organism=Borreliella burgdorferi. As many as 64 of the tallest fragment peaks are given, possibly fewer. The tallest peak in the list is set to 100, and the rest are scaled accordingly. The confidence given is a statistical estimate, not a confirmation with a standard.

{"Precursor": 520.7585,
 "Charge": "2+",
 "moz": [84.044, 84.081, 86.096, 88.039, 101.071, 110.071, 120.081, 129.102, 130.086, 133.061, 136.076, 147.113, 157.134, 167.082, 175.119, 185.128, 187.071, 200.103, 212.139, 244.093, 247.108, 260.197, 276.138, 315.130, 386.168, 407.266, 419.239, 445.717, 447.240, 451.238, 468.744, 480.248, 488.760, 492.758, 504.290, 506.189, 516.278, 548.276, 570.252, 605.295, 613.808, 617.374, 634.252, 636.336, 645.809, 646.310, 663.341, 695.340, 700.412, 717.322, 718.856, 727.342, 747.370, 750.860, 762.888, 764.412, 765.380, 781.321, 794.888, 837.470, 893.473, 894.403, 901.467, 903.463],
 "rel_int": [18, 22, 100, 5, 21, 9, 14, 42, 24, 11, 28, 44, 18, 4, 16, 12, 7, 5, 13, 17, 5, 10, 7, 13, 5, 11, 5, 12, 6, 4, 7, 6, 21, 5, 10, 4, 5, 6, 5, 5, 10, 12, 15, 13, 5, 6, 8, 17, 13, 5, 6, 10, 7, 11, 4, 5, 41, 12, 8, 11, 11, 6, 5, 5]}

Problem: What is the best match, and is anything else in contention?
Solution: M(+15.99)KENDFIK (confidence 99%)

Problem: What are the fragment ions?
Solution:
84.044: immonium E-H2O
84.081: immonium K-NH3
86.096: immonium L/I
88.039: immonium D
120.081: immonium F
129.102: y1-H2O
130.086: y1-NH3
147.113: y1
212.139: b2-CH4SO
260.197: y2
276.138: b2
407.266: y3
447.240: y7++
488.760: parent-CH4SO++
504.290: y4-H2O
506.189: internal ENDF
570.252: b5-CH4SO
634.252: b5
636.336: y5
717.322: b6-CH4SO
747.370: y6-H2O
765.380: y6
781.321: b6
893.473: y7
894.403: b7

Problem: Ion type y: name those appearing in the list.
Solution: y1, y2, y3, y5, y6 and y7.